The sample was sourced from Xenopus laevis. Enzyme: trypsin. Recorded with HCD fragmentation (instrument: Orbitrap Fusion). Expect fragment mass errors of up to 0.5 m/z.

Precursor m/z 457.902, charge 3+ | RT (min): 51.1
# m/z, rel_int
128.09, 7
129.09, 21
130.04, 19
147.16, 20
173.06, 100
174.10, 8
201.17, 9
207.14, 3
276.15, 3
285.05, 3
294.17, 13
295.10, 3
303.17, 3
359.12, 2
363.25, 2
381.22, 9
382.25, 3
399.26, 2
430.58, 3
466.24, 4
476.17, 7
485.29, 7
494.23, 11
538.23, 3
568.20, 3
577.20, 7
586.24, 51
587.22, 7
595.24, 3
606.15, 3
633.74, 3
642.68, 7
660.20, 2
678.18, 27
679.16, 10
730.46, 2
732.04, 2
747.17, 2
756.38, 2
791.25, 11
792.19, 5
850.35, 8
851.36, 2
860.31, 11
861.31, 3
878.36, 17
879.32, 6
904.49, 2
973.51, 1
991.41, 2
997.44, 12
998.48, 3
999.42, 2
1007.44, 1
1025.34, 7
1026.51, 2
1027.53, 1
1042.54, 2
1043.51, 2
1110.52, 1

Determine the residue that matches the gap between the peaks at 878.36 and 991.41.
Gap of 113.05 observed, consistent with residue mass 113.08 for leucine or isoleucine (L/I).

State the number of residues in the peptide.
12 residues long.

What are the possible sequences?
SLSDRGFDLSFK
Match probability: 99%
Runners-up: none

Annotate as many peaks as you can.
173.06 a2; 586.24 y10²⁺; 129.09 y1-H2O; 147.16 y1; 878.36 b8; 294.17 y2; 494.23 y4; 860.31 b8-H2O; 381.22 y3; 201.17 b2; 485.29 y8²⁺; 879.32 b8 iso1; 861.31 b8-H2O iso1; 276.15 y2-H2O; 756.38 y6; 363.25 y3-H2O; 991.41 b9

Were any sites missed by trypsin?
1 missed, following R5.